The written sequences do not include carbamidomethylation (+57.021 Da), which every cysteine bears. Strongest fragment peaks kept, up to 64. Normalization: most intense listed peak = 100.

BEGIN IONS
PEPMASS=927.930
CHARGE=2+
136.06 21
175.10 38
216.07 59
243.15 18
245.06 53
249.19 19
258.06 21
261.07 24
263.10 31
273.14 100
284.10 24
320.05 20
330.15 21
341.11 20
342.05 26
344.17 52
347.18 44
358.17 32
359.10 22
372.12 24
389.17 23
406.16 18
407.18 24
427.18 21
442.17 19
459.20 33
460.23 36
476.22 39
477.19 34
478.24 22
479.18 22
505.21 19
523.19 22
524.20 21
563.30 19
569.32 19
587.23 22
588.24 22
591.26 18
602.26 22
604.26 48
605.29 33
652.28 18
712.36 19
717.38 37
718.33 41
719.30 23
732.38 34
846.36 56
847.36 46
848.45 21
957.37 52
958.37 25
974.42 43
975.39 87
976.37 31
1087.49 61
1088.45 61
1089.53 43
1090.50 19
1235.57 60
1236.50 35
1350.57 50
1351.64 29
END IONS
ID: VSDGFDFLQEIQEGDR
ID confidence: 99%
Also possible: n/a
Chemical formula: C80H119N21O30
Matched intensity: 22%
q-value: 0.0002
Protein match: peptidylprolyl isomerase (Tery_2705, Q111D0)
Protein positions: 244-259
Residues the ladder does not order: V1-G4, F5-F7, G14-D15
Annotated peaks: [(175.10, "y1"), (284.10, "b3-H2O"), (330.15, "y3-NH3"), (341.11, "b4-H2O"), (347.18, "y3"), (359.10, "b4"), (476.22, "y4"), (587.23, "y5-NH3"), (604.26, "y5"), (717.38, "y6"), (846.36, "y7"), (974.42, "y8"), (1087.49, "y9")]

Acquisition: Sample origin: Trichodesmium erythraeum IMS101. Sample details: strain: IMS101. Digestion was done with trypsin. Mass spectrometer: Orbitrap Fusion. MS2 resolution: low (0.5 m/z tolerance).